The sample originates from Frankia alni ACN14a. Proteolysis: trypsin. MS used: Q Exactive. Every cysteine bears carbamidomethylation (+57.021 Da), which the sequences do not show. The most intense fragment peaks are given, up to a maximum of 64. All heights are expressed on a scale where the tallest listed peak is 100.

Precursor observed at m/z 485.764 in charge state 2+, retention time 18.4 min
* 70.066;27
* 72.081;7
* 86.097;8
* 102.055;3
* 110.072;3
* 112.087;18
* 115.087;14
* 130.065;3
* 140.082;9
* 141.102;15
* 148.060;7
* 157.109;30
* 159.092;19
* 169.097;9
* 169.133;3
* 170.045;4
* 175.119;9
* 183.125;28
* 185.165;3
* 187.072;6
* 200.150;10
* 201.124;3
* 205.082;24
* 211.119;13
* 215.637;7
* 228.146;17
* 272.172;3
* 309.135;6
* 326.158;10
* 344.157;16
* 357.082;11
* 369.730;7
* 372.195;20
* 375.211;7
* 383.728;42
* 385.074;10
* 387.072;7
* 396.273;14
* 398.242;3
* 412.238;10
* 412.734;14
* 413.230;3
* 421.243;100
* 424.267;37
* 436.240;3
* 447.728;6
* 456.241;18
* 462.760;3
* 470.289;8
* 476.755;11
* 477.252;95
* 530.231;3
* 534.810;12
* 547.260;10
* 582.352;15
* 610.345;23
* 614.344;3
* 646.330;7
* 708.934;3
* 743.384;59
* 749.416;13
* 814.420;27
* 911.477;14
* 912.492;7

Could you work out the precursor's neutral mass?
By the relation M = (m/z − 1.00728) × 2, M is 969.513 Da.

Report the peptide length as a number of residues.
Number of residues: 8.

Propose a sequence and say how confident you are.
RAPVWRGE (prob. 0.99)

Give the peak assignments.
* 70.066 = imm(P)
* 72.081 = imm(V)
* 102.055 = imm(E)
* 112.087 = imm(R-NH3)
* 141.102 = AP-CO internal
* 148.060 = y1
* 159.092 = imm(W)
* 169.097 = AP internal
* 187.072 = y2-H2O
* 200.150 = a2
* 205.082 = y2
* 211.119 = b2-NH3
* 228.146 = b2
* 344.157 = y3-NH3
* 372.195 = y6(2+)
* 375.211 = b6-NH3(2+)
* 383.728 = b6(2+)
* 396.273 = a4
* 412.238 = b7(2+)
* 424.267 = b4
* 476.755 = prec-H2O(2+)
* 477.252 = prec-NH3(2+)
* 530.231 = y4-NH3
* 547.260 = y4
* 582.352 = a5
* 610.345 = b5
* 646.330 = y5
* 743.384 = y6
* 749.416 = b6-NH3
* 814.420 = y7